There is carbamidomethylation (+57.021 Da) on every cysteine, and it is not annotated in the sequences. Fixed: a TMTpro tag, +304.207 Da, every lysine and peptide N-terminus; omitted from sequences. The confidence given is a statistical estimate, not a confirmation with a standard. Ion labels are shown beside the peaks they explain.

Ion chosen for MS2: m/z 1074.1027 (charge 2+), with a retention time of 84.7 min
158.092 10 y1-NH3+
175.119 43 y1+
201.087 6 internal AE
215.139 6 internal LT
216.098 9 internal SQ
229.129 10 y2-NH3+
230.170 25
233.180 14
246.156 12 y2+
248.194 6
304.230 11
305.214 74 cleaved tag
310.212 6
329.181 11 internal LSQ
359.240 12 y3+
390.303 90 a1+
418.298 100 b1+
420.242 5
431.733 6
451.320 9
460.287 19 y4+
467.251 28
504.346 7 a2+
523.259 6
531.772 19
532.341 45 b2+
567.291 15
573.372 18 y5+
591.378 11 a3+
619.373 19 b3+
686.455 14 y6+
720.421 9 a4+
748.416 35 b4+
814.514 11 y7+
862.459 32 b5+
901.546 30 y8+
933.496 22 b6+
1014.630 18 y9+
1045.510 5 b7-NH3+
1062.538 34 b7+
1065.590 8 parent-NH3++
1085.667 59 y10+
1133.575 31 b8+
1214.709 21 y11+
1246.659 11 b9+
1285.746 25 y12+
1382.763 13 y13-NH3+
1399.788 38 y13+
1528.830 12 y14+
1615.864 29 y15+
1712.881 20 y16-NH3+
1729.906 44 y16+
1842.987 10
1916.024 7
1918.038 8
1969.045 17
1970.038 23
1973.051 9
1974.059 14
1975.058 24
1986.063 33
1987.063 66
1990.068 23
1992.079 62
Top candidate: INSENAEALSQLLTLAR
Assignment confidence: 99%
Modified residues: only the fixed ones
Backbone bonds with an ion: 16 of 16
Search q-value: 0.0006

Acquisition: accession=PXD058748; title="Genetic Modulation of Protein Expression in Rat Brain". The biological source of the sample is Rattus norvegicus. Experimental condition: material: whole brain. enzyme=trypsin. These are HCD spectra acquired on Orbitrap Fusion.